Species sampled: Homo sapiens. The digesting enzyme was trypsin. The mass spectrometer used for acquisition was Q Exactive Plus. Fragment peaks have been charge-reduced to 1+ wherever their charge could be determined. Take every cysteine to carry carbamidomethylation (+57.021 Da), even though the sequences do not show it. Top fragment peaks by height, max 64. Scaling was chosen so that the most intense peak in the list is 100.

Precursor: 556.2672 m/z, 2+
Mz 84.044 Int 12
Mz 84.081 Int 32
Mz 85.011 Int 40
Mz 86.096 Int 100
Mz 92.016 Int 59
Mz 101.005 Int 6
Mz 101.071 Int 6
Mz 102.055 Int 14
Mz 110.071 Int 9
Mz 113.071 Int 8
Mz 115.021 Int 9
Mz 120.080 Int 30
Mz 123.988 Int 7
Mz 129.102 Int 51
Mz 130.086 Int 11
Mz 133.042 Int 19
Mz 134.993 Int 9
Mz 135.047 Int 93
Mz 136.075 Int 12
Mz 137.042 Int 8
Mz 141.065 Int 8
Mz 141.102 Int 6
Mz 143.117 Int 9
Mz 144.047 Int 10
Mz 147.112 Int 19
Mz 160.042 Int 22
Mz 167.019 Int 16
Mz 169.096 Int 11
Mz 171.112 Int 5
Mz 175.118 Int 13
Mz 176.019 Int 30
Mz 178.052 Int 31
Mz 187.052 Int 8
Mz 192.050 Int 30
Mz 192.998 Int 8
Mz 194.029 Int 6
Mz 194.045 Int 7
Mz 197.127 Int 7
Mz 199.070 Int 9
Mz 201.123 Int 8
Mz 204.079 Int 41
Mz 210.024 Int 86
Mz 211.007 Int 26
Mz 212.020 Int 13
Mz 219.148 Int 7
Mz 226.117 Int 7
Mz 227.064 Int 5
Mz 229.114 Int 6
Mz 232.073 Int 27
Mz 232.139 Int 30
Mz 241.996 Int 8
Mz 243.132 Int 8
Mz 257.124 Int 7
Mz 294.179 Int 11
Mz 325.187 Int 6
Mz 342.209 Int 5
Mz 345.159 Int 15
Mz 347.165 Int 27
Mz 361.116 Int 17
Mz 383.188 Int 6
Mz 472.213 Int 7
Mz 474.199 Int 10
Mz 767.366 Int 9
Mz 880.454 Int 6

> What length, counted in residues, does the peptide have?
The peptide is 9 residues long.

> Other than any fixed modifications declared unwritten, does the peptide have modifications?
The answer is no.

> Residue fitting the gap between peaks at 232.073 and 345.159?
Spacing 113.086 -> leucine or isoleucine (L/I), residue mass 113.084.

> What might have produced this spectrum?
CALCAEIFK - 0.95

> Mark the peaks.
86.096: imm L/I, 129.102: y1-H2O, 204.079: a2, 84.081: imm K-NH3, 120.080: imm F, 232.073: b2, 147.112: y1, 133.042: a1, 361.116: int. CAE, 345.159: b3, 102.055: imm E, 84.044: imm E-H2O, 294.179: y2, 130.086: y1-NH3, 474.199: int. LCAE, 767.366: y6, 880.454: y7